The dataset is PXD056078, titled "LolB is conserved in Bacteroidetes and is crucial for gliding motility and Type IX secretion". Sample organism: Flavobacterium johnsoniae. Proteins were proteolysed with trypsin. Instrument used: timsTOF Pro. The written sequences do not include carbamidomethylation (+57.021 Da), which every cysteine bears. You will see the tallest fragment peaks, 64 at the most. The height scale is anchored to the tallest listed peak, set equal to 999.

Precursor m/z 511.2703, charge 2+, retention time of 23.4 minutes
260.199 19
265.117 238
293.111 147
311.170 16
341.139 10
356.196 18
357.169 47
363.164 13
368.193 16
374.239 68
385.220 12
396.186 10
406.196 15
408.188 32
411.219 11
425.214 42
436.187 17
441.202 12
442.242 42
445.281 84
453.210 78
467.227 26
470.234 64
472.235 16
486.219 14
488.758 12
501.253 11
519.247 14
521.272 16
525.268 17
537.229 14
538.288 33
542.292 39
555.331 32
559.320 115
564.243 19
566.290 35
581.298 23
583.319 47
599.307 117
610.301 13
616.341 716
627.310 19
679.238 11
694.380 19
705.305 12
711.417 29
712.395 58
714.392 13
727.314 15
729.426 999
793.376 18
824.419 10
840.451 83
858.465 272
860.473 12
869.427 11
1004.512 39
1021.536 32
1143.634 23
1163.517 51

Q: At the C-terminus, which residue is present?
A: Lysine [K].

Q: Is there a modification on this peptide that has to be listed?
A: No modification to report.

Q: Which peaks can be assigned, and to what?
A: y7 729.426 | y6 616.341 | y8 858.465 | a2 265.117 | b2 293.111 | y6-NH3 599.307 | y5 559.320 | y4 445.281 | y8-H2O 840.451 | y3 374.239 | y7-NH3 712.395 | y5-NH3 542.292 | p 1021.536 | y2 260.199 | b3 406.196

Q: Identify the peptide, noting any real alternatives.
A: YEIGNANLK
Est. probability: 0.99